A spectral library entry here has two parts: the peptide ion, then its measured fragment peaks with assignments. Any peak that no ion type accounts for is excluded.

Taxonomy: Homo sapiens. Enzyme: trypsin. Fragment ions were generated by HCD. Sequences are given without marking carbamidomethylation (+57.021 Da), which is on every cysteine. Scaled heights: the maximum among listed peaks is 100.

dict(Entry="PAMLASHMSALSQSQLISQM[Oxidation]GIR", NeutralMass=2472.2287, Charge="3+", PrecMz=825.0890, mzs=[707.353, 820.439, 1110.549, 933.523, 756.441, 643.356, 216.099, 1148.616, 169.098, 869.525, 1061.585, 620.322, 499.236, 300.139, 175.120, 706.844, 770.869, 827.414, 761.866, 654.319, 1197.582, 698.335, 1084.624, 663.326, 492.263, 345.225, 839.395, 490.229, 926.432, 599.297, 697.835, 141.103, 329.183, 1179.577, 555.777, 979.453, 590.289, 463.718, 413.225, 1325.641, 1363.706, 818.404, 303.131, 198.089, 484.265, 454.710, 285.120, 385.229, 556.326, 428.262, 431.190, 1394.662, 522.292, 1412.663], intensities=[100, 74, 42, 42, 39, 39, 29, 22, 20, 20, 17, 16, 16, 14, 14, 14, 14, 14, 13, 13, 13, 13, 13, 13, 12, 12, 11, 11, 10, 10, 10, 10, 10, 10, 9, 9, 8, 7, 7, 7, 6, 6, 6, 6, 5, 5, 5, 5, 4, 4, 4, 4, 4, 4], assignment=["y6", "y7", "b11", "y8", "y7-CH4SO", "y6-CH4SO", "int. SQ", "y10", "b2", "y8-CH4SO", "y9", "y5", "b10^2", "b3", "y1", "b14^2", "b15^2", "b16^2", "b15-H2O^2", "b13-H2O^2", "b12", "b14-NH3^2", "y10-CH4SO", "b13^2", "y4", "y3", "b8", "b10-H2O^2", "b9", "b12^2", "b14-H2O^2", "a2", "int. LSQ", "b12-H2O", "b11^2", "b10-H2O", "b12-H2O^2", "b9^2", "b4", "b13", "y12", "b16-H2O^2", "int. SQS", "int. SQ-H2O", "b5", "b9-H2O^2", "int. SQS-H2O", "a4", "y5-CH4SO", "y4-CH4SO", "int. SQSQ", "b14-H2O", "y9-H2O^2", "b14"])
ID confidence: 0.99

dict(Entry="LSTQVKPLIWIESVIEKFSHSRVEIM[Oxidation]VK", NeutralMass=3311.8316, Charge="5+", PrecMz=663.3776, mzs=[159.092, 1017.539, 678.693, 716.387, 859.966, 129.102, 778.417, 953.013, 272.176, 635.680, 867.527, 886.156, 803.422, 980.612, 173.129, 1074.084, 211.144, 674.856, 230.113, 452.324, 985.545, 738.899, 771.425, 921.012, 201.123, 827.963, 300.169, 1008.532, 573.646, 183.149, 1167.117, 529.299, 909.502, 243.134, 324.228, 1042.076, 606.670, 944.509, 506.301], intensities=[100, 93, 84, 77, 69, 59, 57, 56, 54, 49, 44, 44, 43, 40, 40, 36, 35, 33, 32, 32, 31, 31, 30, 26, 26, 26, 22, 20, 20, 19, 18, 18, 17, 16, 15, 15, 14, 13, 12], assignment=["imm W", "y17^2", "y17^3", "y18^3", "y14^2", "y1-H2O", "y19^3", "y16^2", "int. IW-CO", "y16^3", "b8", "y22^3", "y13^2", "b9", "a2", "y18^2", "int. PL", "y11^2", "int. TQ", "int. KPLI", "y17-CH4SO^2", "y12^2", "y13-CH4SO^2", "y16-CH4SO^2", "b2", "y14-CH4SO^2", "int. IW", "y17-H2O^2", "y14^3", "int. PL-CO", "y19^2", "b5", "y15^2", "int. IE", "int. PLI", "y18-CH4SO^2", "y15^3", "y16-NH3^2", "y4"])
ID confidence: 0.90

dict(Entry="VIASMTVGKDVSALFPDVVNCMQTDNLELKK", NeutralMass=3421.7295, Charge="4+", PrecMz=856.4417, mzs=[952.967, 952.466, 185.165, 120.081, 213.160, 1026.006, 312.154, 635.311, 1493.701, 1259.659, 213.087, 129.102, 960.531, 943.958, 846.419, 525.267, 1002.530, 1161.590, 275.208, 411.223, 1219.624, 1379.652, 744.453, 284.198, 747.357, 1372.730, 343.161, 272.160, 585.811, 603.314, 684.362, 621.332], intensities=[100, 75, 65, 39, 36, 24, 21, 19, 19, 18, 16, 16, 13, 13, 13, 11, 11, 11, 10, 10, 10, 9, 9, 8, 8, 8, 8, 8, 7, 7, 7, 7], assignment=["y16^2 isotope", "y16^2", "a2", "imm F", "b2", "y17^2", "int. PDV", "y16^3", "y12", "b13", "int. PD", "y1-H2O", "y8", "y16-NH3^2", "y14^2", "int. PDVVN", "b10", "y20^2", "y2", "int. PDVV", "y10", "y11", "y6", "b3", "y12^2", "b14", "int. DNL", "int. IAS", "b12-H2O^2", "b6", "b7-H2O", "b13-H2O^2"])
ID confidence: 0.99